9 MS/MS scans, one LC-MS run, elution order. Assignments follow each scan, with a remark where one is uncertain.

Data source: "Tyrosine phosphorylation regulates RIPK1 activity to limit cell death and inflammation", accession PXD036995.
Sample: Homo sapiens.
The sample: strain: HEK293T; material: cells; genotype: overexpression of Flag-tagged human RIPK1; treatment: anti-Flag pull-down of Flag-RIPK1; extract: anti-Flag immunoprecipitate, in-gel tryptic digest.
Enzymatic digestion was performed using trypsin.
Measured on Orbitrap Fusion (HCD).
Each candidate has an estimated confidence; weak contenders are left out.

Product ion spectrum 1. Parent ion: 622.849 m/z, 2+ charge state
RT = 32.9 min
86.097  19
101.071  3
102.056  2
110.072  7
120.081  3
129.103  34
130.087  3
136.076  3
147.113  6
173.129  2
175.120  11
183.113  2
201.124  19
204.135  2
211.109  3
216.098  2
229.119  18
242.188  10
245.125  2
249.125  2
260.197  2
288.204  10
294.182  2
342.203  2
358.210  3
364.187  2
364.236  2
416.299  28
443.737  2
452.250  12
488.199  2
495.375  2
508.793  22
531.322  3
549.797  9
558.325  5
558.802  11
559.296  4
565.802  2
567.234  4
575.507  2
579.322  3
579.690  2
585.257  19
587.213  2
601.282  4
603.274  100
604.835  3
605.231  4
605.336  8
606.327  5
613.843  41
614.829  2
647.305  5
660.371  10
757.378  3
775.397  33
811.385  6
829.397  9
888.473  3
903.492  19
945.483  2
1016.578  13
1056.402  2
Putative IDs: no peptide assigned

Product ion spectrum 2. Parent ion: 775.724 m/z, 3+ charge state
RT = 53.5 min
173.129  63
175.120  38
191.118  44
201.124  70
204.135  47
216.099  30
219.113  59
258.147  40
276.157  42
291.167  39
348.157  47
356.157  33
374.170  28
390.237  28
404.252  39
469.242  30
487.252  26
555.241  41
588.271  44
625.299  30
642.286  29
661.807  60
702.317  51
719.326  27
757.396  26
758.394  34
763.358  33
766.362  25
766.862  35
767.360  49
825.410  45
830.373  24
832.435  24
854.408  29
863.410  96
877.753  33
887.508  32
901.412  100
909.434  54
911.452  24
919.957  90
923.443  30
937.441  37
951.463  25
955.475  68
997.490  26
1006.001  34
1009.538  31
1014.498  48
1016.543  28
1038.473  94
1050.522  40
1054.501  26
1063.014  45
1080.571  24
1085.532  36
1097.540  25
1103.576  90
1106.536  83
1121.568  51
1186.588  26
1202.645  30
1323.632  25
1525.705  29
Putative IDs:
  ISNTAISISDHTALAQFC[+47.9847]KEK - 90%
Formula: C98H161N27O36S
Calculated mass: 2324.1318 Da
Backbone bonds with an ion: 17 of 20
Explained peaks:
173.129  63 [a2]
175.120  38 [?]
191.118  44 [?]
201.124  70 [b2]
204.135  47 [?]
216.099  30 [NT internal]
219.113  59 [?]
258.147  40 [y2-H2O]
276.157  42 [y2]
291.167  39 [?]
348.157  47 [?]
356.157  33 [?]
374.170  28 [SNTA internal]
390.237  28 [?]
404.252  39 [y3]
469.242  30 [b5-H2O]
487.252  26 [b5]
555.241  41 [y4]
588.271  44 [?]
625.299  30 [?]
642.286  29 [?]
661.807  60 [?]
702.317  51 [y5]
719.326  27 [?]
757.396  26 [?]
758.394  34 [?]
763.358  33 [y13 2+]
766.362  25 [?]
766.862  35 [?]
767.360  49 [?]
825.410  45 [?]
830.373  24 [y6]
832.435  24 [?]
854.408  29 [y15-H2O 2+]
863.410  96 [y15 2+]
877.753  33 [?]
887.508  32 [?]
901.412  100 [y7]
909.434  54 [?]
911.452  24 [y16-NH3 2+]
919.957  90 [y16 2+]
923.443  30 [?]
937.441  37 [?]
951.463  25 [?]
955.475  68 [y17 2+]
997.490  26 [y18-NH3 2+]
1006.001  34 [y18 2+]
1009.538  31 [?]
1014.498  48 [y8]
1016.543  28 [?]
1038.473  94 [?]
1050.522  40 [?]
1054.501  26 [y19-NH3 2+]
1063.014  45 [y19 2+]
1080.571  24 [?]
1085.532  36 [y9]
1097.540  25 [y20-H2O 2+]
1103.576  90 [?]
1106.536  83 [y20 2+]
1121.568  51 [b11-H2O]
1186.588  26 [y10]
1202.645  30 [?]
1323.632  25 [y11]
1525.705  29 [y13]

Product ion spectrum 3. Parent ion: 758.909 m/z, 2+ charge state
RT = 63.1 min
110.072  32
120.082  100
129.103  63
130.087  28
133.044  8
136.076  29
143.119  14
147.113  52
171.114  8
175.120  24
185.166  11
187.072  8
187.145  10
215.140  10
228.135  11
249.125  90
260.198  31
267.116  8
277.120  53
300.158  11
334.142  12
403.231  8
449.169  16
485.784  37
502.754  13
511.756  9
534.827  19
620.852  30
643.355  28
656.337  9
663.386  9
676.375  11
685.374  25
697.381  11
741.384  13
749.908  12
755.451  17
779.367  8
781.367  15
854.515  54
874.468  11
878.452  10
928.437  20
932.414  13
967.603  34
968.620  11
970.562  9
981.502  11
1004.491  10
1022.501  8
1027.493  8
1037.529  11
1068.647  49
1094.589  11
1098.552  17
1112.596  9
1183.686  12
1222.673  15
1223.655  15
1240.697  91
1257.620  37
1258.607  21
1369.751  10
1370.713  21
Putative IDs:
  FEGDTLVN[-17.0265]RIELK - 70%
Explained peaks:
110.072  32 [?]
120.082  100 [Imm-F]
129.103  63 [y1-H2O]
130.087  28 [y1-NH3]
133.044  8 [?]
136.076  29 [?]
143.119  14 [?]
147.113  52 [y1]
171.114  8 [?]
175.120  24 [?]
185.166  11 [?]
187.072  8 [EG internal]
187.145  10 [TL-CO internal]
215.140  10 [TL internal]
228.135  11 [?]
249.125  90 [a2]
260.198  31 [y2]
267.116  8 [?]
277.120  53 [b2]
300.158  11 [?]
334.142  12 [b3]
403.231  8 [?]
449.169  16 [b4]
485.784  37 [?]
502.754  13 [?]
511.756  9 [?]
534.827  19 [y9 2+]
620.852  30 [y11 2+]
643.355  28 [?]
656.337  9 [?]
663.386  9 [?]
676.375  11 [y12-H2O 2+]
685.374  25 [y12 2+]
697.381  11 [?]
741.384  13 [?]
749.908  12 [precursor-H2O 2+]
755.451  17 [y6]
779.367  8 [?]
781.367  15 [?]
854.515  54 [y7]
874.468  11 [?]
878.452  10 [?]
928.437  20 [?]
932.414  13 [?]
967.603  34 [y8]
968.620  11 [?]
970.562  9 [?]
981.502  11 [?]
1004.491  10 [?]
1022.501  8 [?]
1027.493  8 [?]
1037.529  11 [?]
1068.647  49 [y9]
1094.589  11 [?]
1098.552  17 [?]
1112.596  9 [?]
1183.686  12 [y10]
1222.673  15 [?]
1223.655  15 [?]
1240.697  91 [y11]
1257.620  37 [b11]
1258.607  21 [?]
1369.751  10 [y12]
1370.713  21 [b12]

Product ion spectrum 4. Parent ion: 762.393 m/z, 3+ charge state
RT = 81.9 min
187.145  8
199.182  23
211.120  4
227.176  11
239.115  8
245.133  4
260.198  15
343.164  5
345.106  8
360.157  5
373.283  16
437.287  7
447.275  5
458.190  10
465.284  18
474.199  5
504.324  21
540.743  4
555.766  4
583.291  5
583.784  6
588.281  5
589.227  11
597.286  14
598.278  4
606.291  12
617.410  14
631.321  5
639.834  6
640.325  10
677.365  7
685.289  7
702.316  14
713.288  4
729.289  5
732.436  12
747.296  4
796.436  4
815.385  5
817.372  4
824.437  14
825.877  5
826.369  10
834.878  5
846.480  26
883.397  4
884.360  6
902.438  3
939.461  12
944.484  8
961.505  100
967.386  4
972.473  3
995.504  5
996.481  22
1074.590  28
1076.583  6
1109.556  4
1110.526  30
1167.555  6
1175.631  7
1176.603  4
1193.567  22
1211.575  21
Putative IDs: no reliable match

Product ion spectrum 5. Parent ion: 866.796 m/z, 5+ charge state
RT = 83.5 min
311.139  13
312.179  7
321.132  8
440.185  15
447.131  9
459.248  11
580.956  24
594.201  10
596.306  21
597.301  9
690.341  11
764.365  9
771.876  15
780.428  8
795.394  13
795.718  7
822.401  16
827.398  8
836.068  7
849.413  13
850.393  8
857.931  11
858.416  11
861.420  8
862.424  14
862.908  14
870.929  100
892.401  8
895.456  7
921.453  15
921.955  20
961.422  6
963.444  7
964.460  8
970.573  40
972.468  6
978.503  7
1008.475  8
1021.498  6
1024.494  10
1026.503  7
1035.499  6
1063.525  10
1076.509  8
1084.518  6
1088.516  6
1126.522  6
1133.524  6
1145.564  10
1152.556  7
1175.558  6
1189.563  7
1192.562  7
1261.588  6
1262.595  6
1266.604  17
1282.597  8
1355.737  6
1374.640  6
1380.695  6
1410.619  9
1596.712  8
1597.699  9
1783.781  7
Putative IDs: unidentified

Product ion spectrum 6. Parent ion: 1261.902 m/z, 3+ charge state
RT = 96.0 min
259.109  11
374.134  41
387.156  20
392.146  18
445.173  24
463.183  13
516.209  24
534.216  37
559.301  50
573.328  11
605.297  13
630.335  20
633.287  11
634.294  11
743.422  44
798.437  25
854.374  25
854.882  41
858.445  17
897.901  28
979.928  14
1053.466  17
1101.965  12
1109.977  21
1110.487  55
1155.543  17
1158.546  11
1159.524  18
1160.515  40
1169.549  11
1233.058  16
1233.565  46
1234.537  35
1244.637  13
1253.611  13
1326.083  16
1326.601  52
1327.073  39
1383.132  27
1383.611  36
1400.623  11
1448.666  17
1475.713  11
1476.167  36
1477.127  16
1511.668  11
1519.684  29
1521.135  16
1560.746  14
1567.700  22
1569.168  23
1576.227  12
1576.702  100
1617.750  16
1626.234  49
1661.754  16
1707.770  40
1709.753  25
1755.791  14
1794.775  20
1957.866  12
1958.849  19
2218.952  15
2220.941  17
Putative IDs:
  EFDAAVNSGELWFVNFYSPGC[+71.0371]SHC[+57.0215]HDLAPTWR - 70%
Explained peaks:
259.109  11 [b2-H2O]
374.134  41 [b3-H2O]
387.156  20 [?]
392.146  18 [b3]
445.173  24 [b4-H2O]
463.183  13 [b4]
516.209  24 [b5-H2O]
534.216  37 [b5]
559.301  50 [y4]
573.328  11 [?]
605.297  13 [a6]
630.335  20 [y5]
633.287  11 [b6]
634.294  11 [?]
743.422  44 [y6]
798.437  25 [?]
854.374  25 [y14 2+]
854.882  41 [y14 2+ 13C]
858.445  17 [y7]
897.901  28 [y15 2+]
979.928  14 [?]
1053.466  17 [?]
1101.965  12 [?]
1109.977  21 [y18 2+]
1110.487  55 [y18 2+ 13C]
1155.543  17 [y9]
1158.546  11 [?]
1159.524  18 [y19 2+]
1160.515  40 [?]
1169.549  11 [?]
1233.058  16 [y20 2+]
1233.565  46 [y20 2+ 13C]
1234.537  35 [?]
1244.637  13 [?]
1253.611  13 [?]
1326.083  16 [y21 2+]
1326.601  52 [?]
1327.073  39 [?]
1383.132  27 [?]
1383.611  36 [?]
1400.623  11 [?]
1448.666  17 [b13-H2O]
1475.713  11 [?]
1476.167  36 [?]
1477.127  16 [?]
1511.668  11 [?]
1519.684  29 [?]
1521.135  16 [b26 2+]
1560.746  14 [?]
1567.700  22 [y26-NH3 2+]
1569.168  23 [b27-NH3 2+]
1576.227  12 [y26 2+]
1576.702  100 [?]
1617.750  16 [?]
1626.234  49 [?]
1661.754  16 [b29 2+]
1707.770  40 [y14]
1709.753  25 [?]
1755.791  14 [?]
1794.775  20 [y15]
1957.866  12 [y16]
1958.849  19 [?]
2218.952  15 [y18]
2220.941  17 [?]

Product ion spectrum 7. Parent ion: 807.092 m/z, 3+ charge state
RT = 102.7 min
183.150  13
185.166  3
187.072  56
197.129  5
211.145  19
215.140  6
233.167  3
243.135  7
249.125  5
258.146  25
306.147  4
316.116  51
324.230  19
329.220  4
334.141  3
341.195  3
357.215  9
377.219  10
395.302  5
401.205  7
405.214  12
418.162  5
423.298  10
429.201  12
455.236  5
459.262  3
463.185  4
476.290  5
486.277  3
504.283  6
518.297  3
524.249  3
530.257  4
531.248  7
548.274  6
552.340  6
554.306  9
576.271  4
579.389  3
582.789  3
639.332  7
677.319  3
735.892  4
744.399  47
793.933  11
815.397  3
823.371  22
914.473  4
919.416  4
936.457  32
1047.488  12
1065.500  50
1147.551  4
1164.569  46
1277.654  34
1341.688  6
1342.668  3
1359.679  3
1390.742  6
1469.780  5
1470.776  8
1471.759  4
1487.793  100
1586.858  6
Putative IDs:
  GEELFTGVVPILVELD[-18.0106]GDVNGHK - 45%
  GEELFTGVVPILVELDGD[-18.0106]VNGHK - 45%
Localization is not certain.
Explained peaks under the best match:
183.150  13 [PI-CO internal]
185.166  3 [?]
187.072  56 [b2]
197.129  5 [VP internal]
211.145  19 [PI internal]
215.140  6 [EL-CO internal]
233.167  3 [?]
243.135  7 [EL internal]
249.125  5 [FT internal]
258.146  25 [TGV internal]
306.147  4 [FTG internal]
316.116  51 [b3]
324.230  19 [PIL internal]
329.220  4 [?]
334.141  3 [?]
341.195  3 [y3]
357.215  9 [TGVV internal]
377.219  10 [?]
395.302  5 [?]
401.205  7 [a4]
405.214  12 [FTGV internal]
418.162  5 [?]
423.298  10 [VPIL internal]
429.201  12 [b4]
455.236  5 [y4]
459.262  3 [?]
463.185  4 [?]
476.290  5 [?]
486.277  3 [?]
504.283  6 [?]
518.297  3 [?]
524.249  3 [y10-H2O 2+]
530.257  4 [?]
531.248  7 [?]
548.274  6 [a5]
552.340  6 [PILVE internal]
554.306  9 [y5]
576.271  4 [b5]
579.389  3 [?]
582.789  3 [y11 2+]
639.332  7 [y12 2+]
677.319  3 [b6]
735.892  4 [y14-NH3 2+]
744.399  47 [y14 2+]
793.933  11 [y15 2+]
815.397  3 [b8-H2O]
823.371  22 [y8]
914.473  4 [b9-H2O]
919.416  4 [?]
936.457  32 [y9]
1047.488  12 [y10-H2O]
1065.500  50 [y10]
1147.551  4 [y11-NH3]
1164.569  46 [y11]
1277.654  34 [y12]
1341.688  6 [?]
1342.668  3 [?]
1359.679  3 [?]
1390.742  6 [y13]
1469.780  5 [y14-H2O]
1470.776  8 [y14-NH3]
1471.759  4 [?]
1487.793  100 [y14]
1586.858  6 [y15]

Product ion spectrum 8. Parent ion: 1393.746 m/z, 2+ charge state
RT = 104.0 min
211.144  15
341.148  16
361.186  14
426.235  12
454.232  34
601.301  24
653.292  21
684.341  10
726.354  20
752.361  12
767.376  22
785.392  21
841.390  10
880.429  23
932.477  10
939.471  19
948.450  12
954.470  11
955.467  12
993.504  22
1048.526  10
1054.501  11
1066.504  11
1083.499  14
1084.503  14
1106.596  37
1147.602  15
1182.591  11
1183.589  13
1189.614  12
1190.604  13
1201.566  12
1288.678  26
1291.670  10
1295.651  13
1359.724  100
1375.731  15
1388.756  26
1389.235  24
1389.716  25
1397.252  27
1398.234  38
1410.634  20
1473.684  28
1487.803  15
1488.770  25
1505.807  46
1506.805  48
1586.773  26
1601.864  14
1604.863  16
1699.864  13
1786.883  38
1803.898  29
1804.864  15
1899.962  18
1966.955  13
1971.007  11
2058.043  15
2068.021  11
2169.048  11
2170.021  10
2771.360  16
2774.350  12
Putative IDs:
  MSKGEELFTGVVPILVELDGDVNGHK via the M+3 peak - 90%
Formula: C123H199N31O40S
Calculated mass: 2782.4211 Da
Backbone bonds with an ion: 9 of 25
Explained peaks:
211.144  15 [?]
341.148  16 [?]
361.186  14 [?]
426.235  12 [?]
454.232  34 [?]
601.301  24 [?]
653.292  21 [?]
684.341  10 [?]
726.354  20 [y7]
752.361  12 [?]
767.376  22 [?]
785.392  21 [?]
841.390  10 [y8]
880.429  23 [?]
932.477  10 [?]
939.471  19 [?]
948.450  12 [?]
954.470  11 [y9]
955.467  12 [y9 13C]
993.504  22 [?]
1048.526  10 [?]
1054.501  11 [?]
1066.504  11 [?]
1083.499  14 [y10]
1084.503  14 [y10 13C]
1106.596  37 [?]
1147.602  15 [?]
1182.591  11 [y11]
1183.589  13 [y11 13C]
1189.614  12 [?]
1190.604  13 [y22 2+]
1201.566  12 [?]
1288.678  26 [?]
1291.670  10 [?]
1295.651  13 [y12]
1359.724  100 [?]
1375.731  15 [?]
1388.756  26 [?]
1389.235  24 [?]
1389.716  25 [?]
1397.252  27 [?]
1398.234  38 [?]
1410.634  20 [?]
1473.684  28 [?]
1487.803  15 [y14-H2O]
1488.770  25 [b14]
1505.807  46 [y14]
1506.805  48 [y14 13C]
1586.773  26 [?]
1601.864  14 [b15]
1604.863  16 [y15]
1699.864  13 [?]
1786.883  38 [?]
1803.898  29 [?]
1804.864  15 [?]
1899.962  18 [?]
1966.955  13 [?]
1971.007  11 [?]
2058.043  15 [b19]
2068.021  11 [?]
2169.048  11 [?]
2170.021  10 [?]
2771.360  16 [?]
2774.350  12 [?]

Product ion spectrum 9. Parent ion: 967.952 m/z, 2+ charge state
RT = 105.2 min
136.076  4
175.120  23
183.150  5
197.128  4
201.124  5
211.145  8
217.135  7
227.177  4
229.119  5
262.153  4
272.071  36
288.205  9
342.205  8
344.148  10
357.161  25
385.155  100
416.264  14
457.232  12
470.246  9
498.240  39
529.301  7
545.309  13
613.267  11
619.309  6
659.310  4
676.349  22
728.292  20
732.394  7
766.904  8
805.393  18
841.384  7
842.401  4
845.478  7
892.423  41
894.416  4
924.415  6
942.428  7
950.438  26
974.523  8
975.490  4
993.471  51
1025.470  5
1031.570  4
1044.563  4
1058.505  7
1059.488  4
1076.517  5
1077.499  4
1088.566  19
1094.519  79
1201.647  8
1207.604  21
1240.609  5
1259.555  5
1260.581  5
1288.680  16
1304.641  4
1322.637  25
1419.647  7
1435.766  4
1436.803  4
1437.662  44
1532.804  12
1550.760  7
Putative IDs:
  C[+57.0215]Q[-17.0265]LLDDLTTSEMEQLR - 75%
Explained peaks:
136.076  4 [?]
175.120  23 [y1]
183.150  5 [?]
197.128  4 [?]
201.124  5 [LD-CO internal]
211.145  8 [?]
217.135  7 [?]
227.177  4 [LL internal]
229.119  5 [LD internal]
262.153  4 [?]
272.071  36 [b2]
288.205  9 [y2]
342.205  8 [LLD internal]
344.148  10 [LDD internal]
357.161  25 [a3]
385.155  100 [b3]
416.264  14 [y3]
457.232  12 [LLDD internal]
470.246  9 [a4]
498.240  39 [b4]
529.301  7 [?]
545.309  13 [y4]
613.267  11 [b5]
619.309  6 [?]
659.310  4 [?]
676.349  22 [y5]
728.292  20 [b6]
732.394  7 [?]
766.904  8 [?]
805.393  18 [y6]
841.384  7 [b7]
842.401  4 [?]
845.478  7 [?]
892.423  41 [y7]
894.416  4 [?]
924.415  6 [b8-H2O]
942.428  7 [b8]
950.438  26 [?]
974.523  8 [?]
975.490  4 [?]
993.471  51 [y8]
1025.470  5 [b9-H2O]
1031.570  4 [?]
1044.563  4 [?]
1058.505  7 [?]
1059.488  4 [?]
1076.517  5 [y9-H2O]
1077.499  4 [y9-NH3]
1088.566  19 [?]
1094.519  79 [y9]
1201.647  8 [?]
1207.604  21 [y10]
1240.609  5 [?]
1259.555  5 [b11]
1260.581  5 [?]
1288.680  16 [?]
1304.641  4 [?]
1322.637  25 [y11]
1419.647  7 [y12-H2O]
1435.766  4 [?]
1436.803  4 [?]
1437.662  44 [y12]
1532.804  12 [?]
1550.760  7 [?]